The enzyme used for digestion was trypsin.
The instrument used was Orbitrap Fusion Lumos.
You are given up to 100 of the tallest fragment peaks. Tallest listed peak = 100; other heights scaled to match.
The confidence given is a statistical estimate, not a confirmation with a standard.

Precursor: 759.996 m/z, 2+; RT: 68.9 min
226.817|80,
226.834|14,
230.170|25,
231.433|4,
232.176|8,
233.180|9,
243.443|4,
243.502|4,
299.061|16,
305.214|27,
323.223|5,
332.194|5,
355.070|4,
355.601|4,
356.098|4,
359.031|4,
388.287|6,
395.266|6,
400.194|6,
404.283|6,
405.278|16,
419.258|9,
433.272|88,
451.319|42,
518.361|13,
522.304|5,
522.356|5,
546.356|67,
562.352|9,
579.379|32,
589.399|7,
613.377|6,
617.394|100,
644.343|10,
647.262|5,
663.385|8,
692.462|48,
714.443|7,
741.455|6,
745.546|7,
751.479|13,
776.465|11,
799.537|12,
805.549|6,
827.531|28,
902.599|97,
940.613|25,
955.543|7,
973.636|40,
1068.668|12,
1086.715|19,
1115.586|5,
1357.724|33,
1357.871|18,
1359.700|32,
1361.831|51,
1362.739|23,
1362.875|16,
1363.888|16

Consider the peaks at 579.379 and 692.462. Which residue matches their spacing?
Here the gap is 113.083, a match for leucine or isoleucine (L/I) with its residue mass of 113.084.

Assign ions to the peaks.
intact tag (305.21) | IAPI internal (395.27) | a1 (405.28) | b1 (433.27) | y1 (451.32) | a2 (518.36) | b2 (546.36) | y2-NH3 (562.35) | y2 (579.38) | a3 (589.40) | b3 (617.39) | y3 (692.46) | b4 (714.44) | parent-NH3^2 (751.48) | a5 (799.54) | y4 (805.55) | b5 (827.53) | y5 (902.60) | b6 (940.61) | y6 (973.64) | b7 (1068.67) | y7 (1086.72)

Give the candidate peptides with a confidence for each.
1. [TMTpro]-QIAPILQK[TMTpro]: 99%

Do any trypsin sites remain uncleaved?
No.